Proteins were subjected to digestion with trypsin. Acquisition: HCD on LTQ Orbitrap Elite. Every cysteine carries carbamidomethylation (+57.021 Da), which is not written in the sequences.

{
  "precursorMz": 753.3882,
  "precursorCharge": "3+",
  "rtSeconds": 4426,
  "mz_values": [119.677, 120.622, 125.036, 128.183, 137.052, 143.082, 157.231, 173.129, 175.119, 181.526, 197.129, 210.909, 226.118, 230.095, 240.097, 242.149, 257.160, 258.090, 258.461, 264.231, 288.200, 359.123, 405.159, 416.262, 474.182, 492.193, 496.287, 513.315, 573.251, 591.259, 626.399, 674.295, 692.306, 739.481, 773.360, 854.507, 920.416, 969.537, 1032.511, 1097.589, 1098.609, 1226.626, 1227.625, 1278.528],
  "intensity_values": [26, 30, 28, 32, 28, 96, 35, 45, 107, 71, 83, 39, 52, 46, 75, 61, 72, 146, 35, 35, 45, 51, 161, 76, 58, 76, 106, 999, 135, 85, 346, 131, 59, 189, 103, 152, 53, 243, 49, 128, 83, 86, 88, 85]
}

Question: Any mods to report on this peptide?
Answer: No, nothing to report.

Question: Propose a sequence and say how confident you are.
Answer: AAVPCFSVTVEQDDILPGALR
Estimated probability: 99%
Lower-ranked matches: -

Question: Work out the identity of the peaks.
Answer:
- b2, 143.082
- y1, 175.119
- int VP, 197.129
- int PGA, 226.118
- int PC-CO, 230.095
- b3, 242.149
- y5²⁺, 257.160
- int PC, 258.090
- y2, 288.200
- int PCF, 405.159
- y4, 416.262
- int PCFS, 492.193
- y5-NH3, 496.287
- y5, 513.315
- int PCFSV, 591.259
- y6, 626.399
- int PCFSVT, 692.306
- y7, 739.481
- y8, 854.507
- y9, 969.537
- b10, 1032.511
- y10, 1097.589
- y11, 1226.626
- y11 13C, 1227.625